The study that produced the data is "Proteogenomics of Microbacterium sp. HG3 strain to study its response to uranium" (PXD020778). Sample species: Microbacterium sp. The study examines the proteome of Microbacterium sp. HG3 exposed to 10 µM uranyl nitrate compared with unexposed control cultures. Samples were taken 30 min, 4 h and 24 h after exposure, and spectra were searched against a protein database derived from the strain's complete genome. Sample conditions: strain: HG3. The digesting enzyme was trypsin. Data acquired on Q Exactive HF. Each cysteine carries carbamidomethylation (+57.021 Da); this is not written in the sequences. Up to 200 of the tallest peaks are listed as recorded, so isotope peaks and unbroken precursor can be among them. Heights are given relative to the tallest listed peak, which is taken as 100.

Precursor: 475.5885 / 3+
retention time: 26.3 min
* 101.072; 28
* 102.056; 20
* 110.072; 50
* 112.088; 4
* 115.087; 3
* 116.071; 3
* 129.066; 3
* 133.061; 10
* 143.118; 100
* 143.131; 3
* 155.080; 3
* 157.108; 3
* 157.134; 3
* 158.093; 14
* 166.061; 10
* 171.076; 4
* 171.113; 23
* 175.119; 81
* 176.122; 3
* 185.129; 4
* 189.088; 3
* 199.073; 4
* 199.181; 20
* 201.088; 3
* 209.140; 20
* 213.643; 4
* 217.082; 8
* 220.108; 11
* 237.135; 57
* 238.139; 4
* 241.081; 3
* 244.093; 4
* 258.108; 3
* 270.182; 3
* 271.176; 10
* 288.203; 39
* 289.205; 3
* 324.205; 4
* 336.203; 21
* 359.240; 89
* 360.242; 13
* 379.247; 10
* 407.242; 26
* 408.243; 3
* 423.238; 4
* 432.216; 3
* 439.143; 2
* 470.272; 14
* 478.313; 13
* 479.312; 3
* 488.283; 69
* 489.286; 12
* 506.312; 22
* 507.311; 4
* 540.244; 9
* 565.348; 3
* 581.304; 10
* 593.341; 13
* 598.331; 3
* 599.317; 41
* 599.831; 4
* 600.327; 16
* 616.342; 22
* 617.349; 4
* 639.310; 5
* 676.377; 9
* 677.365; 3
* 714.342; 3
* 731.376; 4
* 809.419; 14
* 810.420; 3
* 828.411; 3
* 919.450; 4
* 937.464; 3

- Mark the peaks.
  175.12 -> y1 +R, 288.20 -> y2 +L, 359.24 -> y3 +A, 488.28 -> y4 +E, 616.34 -> y5 +Q, 731.38 -> y6 +D, 919.45 -> y8 +ST, 171.11 -> b2 +GL, 270.18 -> b3 +V, 407.24 -> b4 +H, 506.31 -> b5 +V, 593.34 -> b6 +S, 809.42 -> b8 +TD, 937.46 -> b9 +Q, 157.11 -> y1-H2O, 158.09 -> y1-NH3, 271.18 -> y2-NH3, 470.27 -> y4-H2O, 598.33 -> y5-H2O, 599.32 -> y5-NH3, 714.34 -> y6-NH3, 676.38 -> b7-H2O, 143.12 -> a2, 379.25 -> a4, 478.31 -> a5, 565.35 -> a6, 157.13 -> int(AL-CO), 171.08 -> int(ST-H2O), 185.13 -> int(AL), 189.09 -> int(ST), 199.07 -> int(TD-H2O), 201.09 -> int(EA), 209.14 -> int(VH-CO), 217.08 -> int(TD), 237.14 -> int(VH), 244.09 -> int(DQ), 258.11 -> int(QE), 336.20 -> int(VHV), 423.24 -> int(VHVS), 101.07 -> imm Q, 102.06 -> imm E, 110.07 -> imm H, 112.09 -> imm R-NH3, 176.12 -> y1 13C, 238.14 -> int(VH) 13C, 289.21 -> y2 13C, 360.24 -> y3 13C, 408.24 -> b4 13C, 479.31 -> a5 13C, 489.29 -> y4 13C, 507.31 -> b5 13C, 617.35 -> y5 13C, 810.42 -> b8 13C

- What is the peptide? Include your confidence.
  GLVHVSTDQEALR [confident]

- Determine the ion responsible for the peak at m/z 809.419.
  That's b8 at m/z 809.419, in other words the first 8 residues (GLVHVSTD), charge 1+.